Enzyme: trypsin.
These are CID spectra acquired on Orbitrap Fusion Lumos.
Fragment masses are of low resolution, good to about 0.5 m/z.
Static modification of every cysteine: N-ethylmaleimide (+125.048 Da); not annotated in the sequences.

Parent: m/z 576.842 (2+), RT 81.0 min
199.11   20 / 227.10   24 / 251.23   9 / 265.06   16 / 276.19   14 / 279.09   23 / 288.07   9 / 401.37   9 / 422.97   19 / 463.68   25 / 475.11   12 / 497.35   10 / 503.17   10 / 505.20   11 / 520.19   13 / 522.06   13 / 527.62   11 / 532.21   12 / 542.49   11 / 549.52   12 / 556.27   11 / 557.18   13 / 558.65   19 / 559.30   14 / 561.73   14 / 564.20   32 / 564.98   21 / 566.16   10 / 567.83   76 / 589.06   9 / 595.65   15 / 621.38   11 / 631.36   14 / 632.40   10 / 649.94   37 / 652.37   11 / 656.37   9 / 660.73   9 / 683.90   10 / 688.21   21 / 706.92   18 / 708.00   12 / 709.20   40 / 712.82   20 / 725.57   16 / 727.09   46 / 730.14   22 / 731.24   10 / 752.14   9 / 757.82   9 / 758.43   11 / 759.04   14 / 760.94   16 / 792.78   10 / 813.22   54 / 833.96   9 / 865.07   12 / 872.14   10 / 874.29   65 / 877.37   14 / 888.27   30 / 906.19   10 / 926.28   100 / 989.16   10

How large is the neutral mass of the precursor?
1151.669 Da, which is the difference m/z − 1.00728 multiplied by 2.

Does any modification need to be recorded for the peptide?
Nope.

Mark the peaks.
y3 at 422.97, y4 at 522.06, y5 at 649.94, y6 at 813.22, y7 at 926.28, y7++ at 463.68, y8++ at 520.19, b2 at 227.10, b4 at 503.17, b5 at 631.36, b6 at 730.14, b7 at 877.37, a2 at 199.11, prec-H2O++ at 567.83, b6 iso1 at 731.24

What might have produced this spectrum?
IIIYQVFTR
Est. probability: 99%
Could also be: -

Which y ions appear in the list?
y3, y4, y5, y6, y7 and y8.